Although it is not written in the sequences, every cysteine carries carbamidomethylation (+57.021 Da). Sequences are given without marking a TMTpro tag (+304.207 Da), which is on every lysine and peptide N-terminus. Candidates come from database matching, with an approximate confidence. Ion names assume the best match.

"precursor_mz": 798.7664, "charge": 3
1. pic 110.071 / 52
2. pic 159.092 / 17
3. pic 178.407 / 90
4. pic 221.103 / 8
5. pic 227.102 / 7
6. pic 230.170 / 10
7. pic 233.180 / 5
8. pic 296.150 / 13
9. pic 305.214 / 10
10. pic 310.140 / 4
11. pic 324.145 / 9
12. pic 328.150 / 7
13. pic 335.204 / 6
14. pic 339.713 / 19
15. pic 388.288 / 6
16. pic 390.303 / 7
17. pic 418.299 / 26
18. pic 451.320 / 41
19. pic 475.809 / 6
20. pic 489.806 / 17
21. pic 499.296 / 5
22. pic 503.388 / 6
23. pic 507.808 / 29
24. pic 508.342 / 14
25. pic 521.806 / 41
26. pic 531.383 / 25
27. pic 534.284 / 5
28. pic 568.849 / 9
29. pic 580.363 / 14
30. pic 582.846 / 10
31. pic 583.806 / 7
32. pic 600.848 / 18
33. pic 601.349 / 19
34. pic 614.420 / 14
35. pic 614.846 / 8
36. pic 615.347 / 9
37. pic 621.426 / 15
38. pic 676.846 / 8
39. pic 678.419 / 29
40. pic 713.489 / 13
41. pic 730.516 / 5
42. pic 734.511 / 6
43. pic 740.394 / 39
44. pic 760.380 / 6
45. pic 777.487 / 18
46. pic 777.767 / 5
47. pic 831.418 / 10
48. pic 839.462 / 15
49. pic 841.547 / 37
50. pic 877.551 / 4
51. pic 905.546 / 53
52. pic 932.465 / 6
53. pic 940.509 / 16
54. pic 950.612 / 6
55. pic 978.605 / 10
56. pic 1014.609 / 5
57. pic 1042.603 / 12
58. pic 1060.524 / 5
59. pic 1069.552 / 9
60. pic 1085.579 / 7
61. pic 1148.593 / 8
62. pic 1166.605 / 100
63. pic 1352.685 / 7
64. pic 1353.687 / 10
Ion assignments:
  451.320 y1
  580.363 y2
  740.394 y3
  839.462 y4
  940.509 y5
  1069.552 y6
  1166.605 y7
  583.806 y7²⁺
  1352.685 y8
  676.846 y8²⁺
  932.465 y12²⁺
  418.299 b1
  531.383 b2
  678.419 b3
  777.487 b4
  905.546 b5
  1042.603 b6
  521.806 b6²⁺
  614.846 b7²⁺
  1148.593 y7-H2O
  614.420 b3-CH4SO
  713.489 b4-CH4SO
  841.547 b5-CH4SO
  978.605 b6-CH4SO
  390.303 a1
  503.388 a2
  877.551 a5
  1014.609 a6
  227.102 internal-PE
  296.150 internal-HW-CO
  310.140 internal-PET-H2O
  324.145 internal-HW
  328.150 internal-PET
  110.071 immonium H
  159.092 immonium W
  305.214 tag ion
  615.347 b7²⁺ 13C
  1353.687 y8 13C
Proposed sequence: LIM(ox)VQHWPETVCEK
Posterior probability: 99%
Monoisotopic mass: 2393.2733 Da
Intensity explained: 68%
Measured neutral mass: 2393.277 Da
Residues the ladder does not order: none
Further peaks fit a co-eluting peptide: DNPEATQQMNDLIIGK, 3+, precursor 799.10. Ions: y2 508.342, b2 534.284, y3 621.426, y4 734.511, b4 760.380, b5 831.418, b7 1060.524

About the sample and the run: The sample analysed here came from Homo sapiens. The enzyme used for digestion was trypsin. The peptide ions were fragmented by HCD; the mass spectrometer was Orbitrap Fusion Lumos.